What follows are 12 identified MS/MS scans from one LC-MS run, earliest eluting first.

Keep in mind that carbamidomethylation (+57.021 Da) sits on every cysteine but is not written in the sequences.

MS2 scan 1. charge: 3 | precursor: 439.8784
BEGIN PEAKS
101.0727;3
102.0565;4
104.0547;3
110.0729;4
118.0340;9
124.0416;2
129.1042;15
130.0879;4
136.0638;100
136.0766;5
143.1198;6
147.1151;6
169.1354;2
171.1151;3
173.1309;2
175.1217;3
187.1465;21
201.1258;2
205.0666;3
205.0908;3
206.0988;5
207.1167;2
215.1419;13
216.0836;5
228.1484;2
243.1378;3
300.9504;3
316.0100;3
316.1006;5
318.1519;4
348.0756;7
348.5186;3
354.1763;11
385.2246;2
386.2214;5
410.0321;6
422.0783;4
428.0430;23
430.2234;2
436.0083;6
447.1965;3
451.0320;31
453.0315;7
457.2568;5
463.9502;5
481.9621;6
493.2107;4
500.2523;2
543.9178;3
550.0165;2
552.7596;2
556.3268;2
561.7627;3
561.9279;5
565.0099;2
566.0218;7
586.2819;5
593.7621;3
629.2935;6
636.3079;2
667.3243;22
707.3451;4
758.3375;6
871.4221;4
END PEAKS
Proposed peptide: IEGM[+15.9949]LEEDTHK, probability 90%
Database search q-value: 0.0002
Stretches of unproven order: I1-E2, G3-M4, T9-H10
Peak assignments:
102.0565 immonium E
104.0547 immonium M
110.0729 immonium H
129.1042 y1-H2O+
130.0879 y1-NH3+
147.1151 y1+
215.1419 a2+
243.1378 b2+
385.2246 y3+
447.1965 b4+
500.2523 y4+
593.7621 y10-H2O++
629.2935 y5+
758.3375 y6+
871.4221 y7+

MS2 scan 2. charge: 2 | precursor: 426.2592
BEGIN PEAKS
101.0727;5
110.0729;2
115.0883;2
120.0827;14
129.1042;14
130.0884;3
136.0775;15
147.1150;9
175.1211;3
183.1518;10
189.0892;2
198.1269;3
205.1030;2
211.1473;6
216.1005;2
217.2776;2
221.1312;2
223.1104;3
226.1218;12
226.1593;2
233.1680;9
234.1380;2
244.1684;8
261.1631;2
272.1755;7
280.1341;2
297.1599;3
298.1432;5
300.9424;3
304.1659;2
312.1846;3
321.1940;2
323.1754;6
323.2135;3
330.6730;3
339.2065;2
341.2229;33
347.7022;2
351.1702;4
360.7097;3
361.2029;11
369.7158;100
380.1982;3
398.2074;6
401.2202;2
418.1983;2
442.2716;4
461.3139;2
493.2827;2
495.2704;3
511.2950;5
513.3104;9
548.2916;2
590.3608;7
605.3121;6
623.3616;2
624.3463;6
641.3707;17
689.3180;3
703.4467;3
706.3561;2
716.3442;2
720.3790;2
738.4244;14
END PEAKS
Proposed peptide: LPQATPPK, probability 99%
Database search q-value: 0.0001
Stretches of unproven order: none
Peak assignments:
101.0727 immonium Q
129.1042 y1-H2O+
130.0884 y1-NH3+
147.1150 y1+
183.1518 a2+
198.1269 internal-PQ-CO
211.1473 b2+
226.1218 internal-PQ
226.1593 y2-H2O+
244.1684 y2+
297.1599 internal-PQA
312.1846 y6-H2O++
321.1940 b3-H2O+
323.2135 y3-H2O+
339.2065 b3+
341.2229 y3+
360.7097 y7-H2O++
361.2029 y7-NH3++
369.7158 y7++
398.2074 internal-PQAT
442.2716 y4+
493.2827 b5-H2O+
511.2950 b5+
513.3104 y5+
623.3616 y6-H2O+
624.3463 y6-NH3+
641.3707 y6+
738.4244 y7+

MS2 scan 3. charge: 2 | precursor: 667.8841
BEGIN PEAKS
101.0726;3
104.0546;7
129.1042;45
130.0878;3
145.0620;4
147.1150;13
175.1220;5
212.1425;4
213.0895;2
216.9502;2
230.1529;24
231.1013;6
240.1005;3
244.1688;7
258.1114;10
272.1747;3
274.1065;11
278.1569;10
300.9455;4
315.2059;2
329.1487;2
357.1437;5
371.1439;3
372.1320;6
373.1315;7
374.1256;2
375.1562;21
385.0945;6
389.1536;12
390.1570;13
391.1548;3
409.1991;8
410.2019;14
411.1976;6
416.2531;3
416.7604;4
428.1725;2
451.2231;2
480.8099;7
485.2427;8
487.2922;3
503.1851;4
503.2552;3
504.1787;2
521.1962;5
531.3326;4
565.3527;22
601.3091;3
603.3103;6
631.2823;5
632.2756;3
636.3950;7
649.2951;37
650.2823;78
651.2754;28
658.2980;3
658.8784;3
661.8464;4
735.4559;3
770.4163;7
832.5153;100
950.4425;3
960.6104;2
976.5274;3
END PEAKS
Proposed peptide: SGETKPVAPPVPR, probability 99%
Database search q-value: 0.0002
Stretches of unproven order: S1-G2, P9-V11
Peak assignments:
145.0620 b2+
175.1220 y1+
272.1747 y2+
274.1065 b3+
357.1437 b4-H2O+
375.1562 b4+
416.7604 y8++
480.8099 y9++
485.2427 b5-H2O+
503.2552 b5+
531.3326 y10++
565.3527 y5+
636.3950 y6+
658.8784 prec-H2O++
735.4559 y7+
770.4163 b8+
832.5153 y8+
960.6104 y9+

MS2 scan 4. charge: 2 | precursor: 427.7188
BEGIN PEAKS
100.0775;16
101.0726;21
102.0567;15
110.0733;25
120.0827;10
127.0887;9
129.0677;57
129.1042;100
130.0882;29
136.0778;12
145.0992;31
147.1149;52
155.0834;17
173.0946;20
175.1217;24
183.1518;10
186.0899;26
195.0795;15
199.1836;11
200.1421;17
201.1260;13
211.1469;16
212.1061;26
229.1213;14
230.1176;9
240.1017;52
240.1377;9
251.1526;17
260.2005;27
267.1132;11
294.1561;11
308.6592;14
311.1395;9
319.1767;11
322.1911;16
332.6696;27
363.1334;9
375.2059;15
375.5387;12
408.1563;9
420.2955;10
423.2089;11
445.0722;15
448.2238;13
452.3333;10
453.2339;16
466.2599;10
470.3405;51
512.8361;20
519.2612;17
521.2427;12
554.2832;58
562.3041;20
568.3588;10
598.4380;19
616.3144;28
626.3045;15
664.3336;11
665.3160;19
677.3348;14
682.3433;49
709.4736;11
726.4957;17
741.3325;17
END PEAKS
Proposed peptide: ATQTMFR, probability 99%
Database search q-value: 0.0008
Stretches of unproven order: A1-T2
Peak assignments:
101.0726 immonium Q
120.0827 immonium F
145.0992 a2+
155.0834 b2-H2O+
173.0946 b2+
175.1217 y1+
322.1911 y2+
332.6696 y5-H2O++
453.2339 y3+
554.2832 y4+
664.3336 y5-H2O+
665.3160 y5-NH3+
682.3433 y5+

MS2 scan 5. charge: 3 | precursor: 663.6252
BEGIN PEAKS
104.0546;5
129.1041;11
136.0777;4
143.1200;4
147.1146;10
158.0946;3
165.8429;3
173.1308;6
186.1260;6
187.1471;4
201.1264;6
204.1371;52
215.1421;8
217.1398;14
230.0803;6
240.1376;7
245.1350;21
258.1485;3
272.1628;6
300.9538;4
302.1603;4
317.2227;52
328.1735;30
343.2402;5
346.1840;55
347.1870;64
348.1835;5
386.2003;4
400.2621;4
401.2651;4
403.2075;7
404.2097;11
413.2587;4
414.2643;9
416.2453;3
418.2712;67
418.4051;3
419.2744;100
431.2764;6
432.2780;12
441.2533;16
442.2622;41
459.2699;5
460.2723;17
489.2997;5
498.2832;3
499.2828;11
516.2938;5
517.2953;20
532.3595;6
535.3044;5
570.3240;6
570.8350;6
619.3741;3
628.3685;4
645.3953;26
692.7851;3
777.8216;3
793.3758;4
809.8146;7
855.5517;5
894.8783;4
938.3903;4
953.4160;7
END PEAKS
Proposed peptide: LSGISM[+15.9949]GCDVCYTNHMK, probability 90%
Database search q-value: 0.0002
Stretches of unproven order: S5-M6, G7-V10, Y12-M16
Peak assignments:
104.0546 immonium M
129.1041 y1-H2O+
136.0777 immonium Y
147.1146 y1+
173.1308 a2+
201.1264 b2+
240.1376 b3-H2O+
258.1485 b3+
692.7851 y11++
777.8216 y13-CH4SO++
793.3758 y6+
809.8146 y13++
894.8783 y15++
938.3903 y16++
953.4160 y7+

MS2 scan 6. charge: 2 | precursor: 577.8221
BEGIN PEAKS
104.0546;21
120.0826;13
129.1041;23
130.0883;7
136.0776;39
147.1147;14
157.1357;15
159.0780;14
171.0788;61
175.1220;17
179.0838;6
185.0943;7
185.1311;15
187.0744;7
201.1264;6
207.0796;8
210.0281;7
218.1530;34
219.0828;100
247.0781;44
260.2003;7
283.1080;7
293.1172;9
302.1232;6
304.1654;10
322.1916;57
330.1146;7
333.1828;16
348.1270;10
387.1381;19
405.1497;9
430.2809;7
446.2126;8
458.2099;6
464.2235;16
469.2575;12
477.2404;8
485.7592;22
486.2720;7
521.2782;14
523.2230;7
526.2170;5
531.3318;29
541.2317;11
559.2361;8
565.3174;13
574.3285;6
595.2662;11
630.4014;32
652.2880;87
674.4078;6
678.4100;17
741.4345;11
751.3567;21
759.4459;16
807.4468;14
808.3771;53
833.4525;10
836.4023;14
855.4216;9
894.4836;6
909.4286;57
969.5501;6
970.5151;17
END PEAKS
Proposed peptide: LAYEIKDFR, probability 99%
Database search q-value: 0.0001
Stretches of unproven order: K6-D7
Peak assignments:
120.0826 immonium F
136.0776 immonium Y
157.1357 a2+
175.1220 y1+
185.1311 b2+
322.1916 y2+
477.2404 b4+
485.7592 y7++
521.2782 y8++
565.3174 y4+
807.4468 y6+
833.4525 b7+
970.5151 y7+
Further peaks fit a co-eluting peptide: DMTGVGMMDAK, 2+, precursor 578.25. Ions: y1+ 147.1147, y2+ 218.1530, b2+ 247.0781, y3+ 333.1828, b3+ 348.1270, b4+ 405.1497, y4+ 464.2235, y5+ 595.2662, y6+ 652.2880, y7+ 751.3567, y8+ 808.3771, y9+ 909.4286

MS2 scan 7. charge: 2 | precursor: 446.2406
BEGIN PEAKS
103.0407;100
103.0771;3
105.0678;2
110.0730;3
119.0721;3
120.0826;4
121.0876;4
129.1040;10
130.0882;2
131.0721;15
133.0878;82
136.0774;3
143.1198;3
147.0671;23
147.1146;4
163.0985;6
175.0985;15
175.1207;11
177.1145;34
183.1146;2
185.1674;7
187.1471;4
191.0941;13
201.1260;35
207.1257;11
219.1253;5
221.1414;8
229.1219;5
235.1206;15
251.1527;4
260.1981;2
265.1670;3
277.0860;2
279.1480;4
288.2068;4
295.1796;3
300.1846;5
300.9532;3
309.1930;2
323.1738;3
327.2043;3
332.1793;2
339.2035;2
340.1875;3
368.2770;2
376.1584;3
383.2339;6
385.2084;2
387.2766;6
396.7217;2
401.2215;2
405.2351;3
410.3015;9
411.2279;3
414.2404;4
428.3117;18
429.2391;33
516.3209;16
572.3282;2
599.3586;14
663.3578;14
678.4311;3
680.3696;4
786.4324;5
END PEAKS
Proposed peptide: DLM[+15.9949]EVLR, probability 99%
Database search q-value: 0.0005
Stretches of unproven order: D1-L2
Peak assignments:
175.1207 y1+
201.1260 a2+
229.1219 b2+
288.2068 y2+
300.1846 y5-CH4SO++
323.1738 y5-H2O++
332.1793 y5++
376.1584 b3+
387.2766 y3+
414.2404 prec-CH4SO++
516.3209 y4+
599.3586 y5-CH4SO+
663.3578 y5+

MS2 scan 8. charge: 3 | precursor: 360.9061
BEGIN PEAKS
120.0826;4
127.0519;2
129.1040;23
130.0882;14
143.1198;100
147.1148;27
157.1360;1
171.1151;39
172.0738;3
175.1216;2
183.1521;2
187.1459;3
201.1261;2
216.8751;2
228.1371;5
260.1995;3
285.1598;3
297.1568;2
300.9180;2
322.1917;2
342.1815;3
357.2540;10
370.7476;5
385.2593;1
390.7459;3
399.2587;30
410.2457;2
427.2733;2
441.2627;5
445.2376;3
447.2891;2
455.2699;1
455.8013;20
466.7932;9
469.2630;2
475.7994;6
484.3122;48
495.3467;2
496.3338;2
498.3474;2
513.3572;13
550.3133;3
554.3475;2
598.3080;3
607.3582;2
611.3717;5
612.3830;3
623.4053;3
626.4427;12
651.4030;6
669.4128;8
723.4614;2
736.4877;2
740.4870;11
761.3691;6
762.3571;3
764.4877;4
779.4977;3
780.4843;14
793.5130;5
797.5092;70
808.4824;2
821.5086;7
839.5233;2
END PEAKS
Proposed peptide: LGLGNIRPLK, probability 99%
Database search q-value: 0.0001
Stretches of unproven order: none
Peak assignments:
129.1040 y1-H2O+
130.0882 y1-NH3+
143.1198 a2+
147.1148 y1+
171.1151 b2+
172.0738 internal-GN
228.1371 internal-NI
260.1995 y2+
285.1598 internal-LGN
342.1815 internal-GLGN
357.2540 y3+
370.7476 y6++
390.7459 y7-NH3++
399.2587 y7++
427.2733 a5+
441.2627 internal-GNIR
447.2891 y8-NH3++
455.2699 b5+
455.8013 y8++
475.7994 y9-NH3++
484.3122 y9++
495.3467 y4-H2O+
496.3338 y4-NH3+
513.3572 y4+
626.4427 y5+
723.4614 y6-NH3+
740.4870 y6+
780.4843 y7-NH3+
793.5130 a8+
797.5092 y7+
821.5086 b8+

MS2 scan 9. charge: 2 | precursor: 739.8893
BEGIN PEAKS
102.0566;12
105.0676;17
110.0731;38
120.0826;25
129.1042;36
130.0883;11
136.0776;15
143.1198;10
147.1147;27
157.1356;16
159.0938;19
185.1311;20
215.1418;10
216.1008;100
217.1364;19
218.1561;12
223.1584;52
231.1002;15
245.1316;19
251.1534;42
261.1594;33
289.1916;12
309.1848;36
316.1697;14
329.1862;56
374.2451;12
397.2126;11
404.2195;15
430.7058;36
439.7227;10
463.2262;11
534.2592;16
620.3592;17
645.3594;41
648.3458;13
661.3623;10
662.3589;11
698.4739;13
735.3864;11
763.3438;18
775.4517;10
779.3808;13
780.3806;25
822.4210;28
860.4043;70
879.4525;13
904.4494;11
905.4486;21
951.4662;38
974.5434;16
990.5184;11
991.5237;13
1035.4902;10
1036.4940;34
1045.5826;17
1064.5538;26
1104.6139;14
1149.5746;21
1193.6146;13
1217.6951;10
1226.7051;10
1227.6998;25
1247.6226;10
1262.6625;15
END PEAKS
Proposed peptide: ALTELESDGFIQR, probability 90%
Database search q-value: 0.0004
Stretches of unproven order: A1-L2, T3-E4, G9-R13
Peak assignments:
102.0566 immonium E
120.0826 immonium F
157.1356 a2+
185.1311 b2+
397.2126 b4-H2O+
620.3592 y5+
735.3864 y6+
822.4210 y7+
951.4662 y8+
1064.5538 y9+
Further peaks fit a co-eluting peptide: SQLLMDAAIADNSK, 2+, precursor 738.89. Ions: y1+ 147.1147, b2+ 216.1008, b3+ 329.1862, y5+ 534.2592, y9+ 904.4494, y10+ 1035.4902

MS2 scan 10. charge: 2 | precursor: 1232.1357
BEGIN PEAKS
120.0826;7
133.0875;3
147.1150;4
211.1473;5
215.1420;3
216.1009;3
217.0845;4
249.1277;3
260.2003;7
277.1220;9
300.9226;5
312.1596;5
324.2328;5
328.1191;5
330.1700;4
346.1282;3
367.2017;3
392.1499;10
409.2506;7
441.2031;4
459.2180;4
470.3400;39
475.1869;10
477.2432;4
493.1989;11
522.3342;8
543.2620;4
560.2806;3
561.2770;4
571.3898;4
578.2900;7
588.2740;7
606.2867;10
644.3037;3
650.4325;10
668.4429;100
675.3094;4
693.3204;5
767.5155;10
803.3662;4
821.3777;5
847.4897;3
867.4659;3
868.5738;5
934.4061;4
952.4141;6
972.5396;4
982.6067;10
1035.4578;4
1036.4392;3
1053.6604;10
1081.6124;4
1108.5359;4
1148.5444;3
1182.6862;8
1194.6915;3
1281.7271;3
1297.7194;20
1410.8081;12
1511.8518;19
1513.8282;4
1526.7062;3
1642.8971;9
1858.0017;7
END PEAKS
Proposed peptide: FEDTLSQMTLDEANTVPTPLIK, probability 99%
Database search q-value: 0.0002
Stretches of unproven order: F1-E2, E12-A13, N14-T15, P19-L20
Peak assignments:
120.0826 immonium F
147.1150 y1+
211.1473 internal-PL
215.1420 internal-TL
216.1009 internal-SQ
217.0845 internal-DT
249.1277 a2+
260.2003 y2+
277.1220 b2+
312.1596 internal-DTL-H2O
324.2328 internal-PLI
328.1191 internal-EDT-H2O
330.1700 internal-DTL
346.1282 internal-EDT
392.1499 b3+
409.2506 internal-PTPL
459.2180 internal-EDTL
470.3400 y4+
475.1869 b4-H2O+
493.1989 b4+
522.3342 internal-PTPLI
571.3898 y5+
578.2900 a5+
588.2740 b5-H2O+
606.2867 b5+
650.4325 y6-H2O+
668.4429 y6+
675.3094 b6-H2O+
693.3204 b6+
767.5155 y7+
803.3662 b7-H2O+
821.3777 b7+
934.4061 b8-H2O+
952.4141 b8+
982.6067 y9+
1035.4578 b9-H2O+
1036.4392 b9-NH3+
1148.5444 b10-H2O+
1182.6862 y11+
1297.7194 y12+
1410.8081 y13+
1511.8518 y14+
1642.8971 y15+
1858.0017 y17+

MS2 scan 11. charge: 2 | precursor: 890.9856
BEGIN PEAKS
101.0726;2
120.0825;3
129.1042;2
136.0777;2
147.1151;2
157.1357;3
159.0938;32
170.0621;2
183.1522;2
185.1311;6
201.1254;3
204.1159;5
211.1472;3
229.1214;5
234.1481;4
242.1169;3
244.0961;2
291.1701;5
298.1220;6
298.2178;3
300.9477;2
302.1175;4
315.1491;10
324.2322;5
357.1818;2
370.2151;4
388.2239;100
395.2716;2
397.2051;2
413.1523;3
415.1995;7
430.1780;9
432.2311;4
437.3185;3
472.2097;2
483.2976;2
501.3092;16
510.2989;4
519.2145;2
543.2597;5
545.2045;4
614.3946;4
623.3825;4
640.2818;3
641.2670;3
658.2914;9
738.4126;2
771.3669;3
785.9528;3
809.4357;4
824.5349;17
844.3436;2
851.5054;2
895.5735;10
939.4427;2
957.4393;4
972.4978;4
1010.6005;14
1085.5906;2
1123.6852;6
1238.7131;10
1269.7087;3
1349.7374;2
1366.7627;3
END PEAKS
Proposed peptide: LDWQDLDAPIIIPGSK, probability 90%
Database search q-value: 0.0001
Stretches of unproven order: L1-D2, P9-I10
Peak assignments:
101.0726 immonium Q
129.1042 y1-H2O+
147.1151 y1+
159.0938 immonium W
183.1522 internal-PI-CO
201.1254 a2+
211.1472 internal-PI
229.1214 b2+
234.1481 y2+
242.1169 internal-PGS
244.0961 internal-QD
291.1701 y3+
302.1175 internal-DW
315.1491 internal-WQ
324.2322 internal-PII
357.1818 internal-QDL
370.2151 y4-H2O+
388.2239 y4+
395.2716 internal-APII
415.1995 b3+
430.1780 internal-DWQ
437.3185 internal-PIII
472.2097 internal-QDLD
483.2976 y5-H2O+
501.3092 y5+
543.2597 b4+
545.2045 internal-DWQD
614.3946 y6+
640.2818 b5-H2O+
641.2670 b5-NH3+
658.2914 b5+
824.5349 y8+
895.5735 y9+
957.4393 b8+
1010.6005 y10+
1123.6852 y11+
1238.7131 y12+
1349.7374 y13-NH3+
1366.7627 y13+

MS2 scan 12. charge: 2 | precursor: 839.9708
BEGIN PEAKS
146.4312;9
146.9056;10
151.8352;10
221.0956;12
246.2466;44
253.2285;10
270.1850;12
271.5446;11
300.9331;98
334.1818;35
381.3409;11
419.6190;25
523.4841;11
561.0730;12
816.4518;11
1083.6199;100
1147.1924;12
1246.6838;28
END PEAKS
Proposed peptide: YGLVYPGIGWVLWR, probability 90%
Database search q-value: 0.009
Stretches of unproven order: Y1-G2, P6-I8, G9-R14
Peak assignments:
221.0956 b2+
270.1850 internal-GLV
334.1818 b3+
816.4518 y6+
1083.6199 y9+
1246.6838 y10+

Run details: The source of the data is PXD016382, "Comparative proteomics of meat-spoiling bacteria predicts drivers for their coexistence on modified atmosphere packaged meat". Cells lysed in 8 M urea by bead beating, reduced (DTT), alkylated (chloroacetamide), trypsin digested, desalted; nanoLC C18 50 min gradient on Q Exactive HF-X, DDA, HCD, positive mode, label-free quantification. Sample conditions: material: bacterial cells; medium: meat simulation medium; time: exponential growth phase. Digestion protease: trypsin. How were the spectra acquired? On Q Exactive HF-X, using HCD.